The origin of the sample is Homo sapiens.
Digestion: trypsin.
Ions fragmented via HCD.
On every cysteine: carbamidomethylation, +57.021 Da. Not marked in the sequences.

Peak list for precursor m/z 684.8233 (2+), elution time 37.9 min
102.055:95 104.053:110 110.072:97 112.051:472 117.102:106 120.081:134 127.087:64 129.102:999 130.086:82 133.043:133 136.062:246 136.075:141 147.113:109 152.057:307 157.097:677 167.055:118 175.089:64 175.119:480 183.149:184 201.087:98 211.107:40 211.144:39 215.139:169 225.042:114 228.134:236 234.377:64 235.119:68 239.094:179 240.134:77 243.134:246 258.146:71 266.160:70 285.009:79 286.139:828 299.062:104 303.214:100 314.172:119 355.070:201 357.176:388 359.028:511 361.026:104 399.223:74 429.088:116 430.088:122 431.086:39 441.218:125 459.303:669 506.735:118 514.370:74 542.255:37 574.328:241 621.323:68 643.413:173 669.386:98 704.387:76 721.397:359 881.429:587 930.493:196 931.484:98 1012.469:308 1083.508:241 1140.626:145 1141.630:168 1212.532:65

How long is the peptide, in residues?
The peptide has 11 residues.

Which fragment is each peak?
mz,ion
175.12,y1
303.21,y2
459.30,y4
574.33,y5
721.40,y6
881.43,y7
441.22,y7^2
1012.47,y8
506.74,y8^2
1083.51,y9
542.26,y9^2
157.10,b1
286.14,b2
357.18,b3
129.10,a1
258.15,a2
201.09,int. EA
102.06,imm E
104.05,imm M
120.08,imm F
133.04,imm C(cam)

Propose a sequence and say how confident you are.
[Carbamyl]-LEAMCFDGVKR
Confidence in the match: 99%

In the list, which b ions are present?
b1, b2 and b3.

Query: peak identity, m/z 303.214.
Ion y2 is the peak at m/z 303.214: the last 2 residues (KR), charge 1+.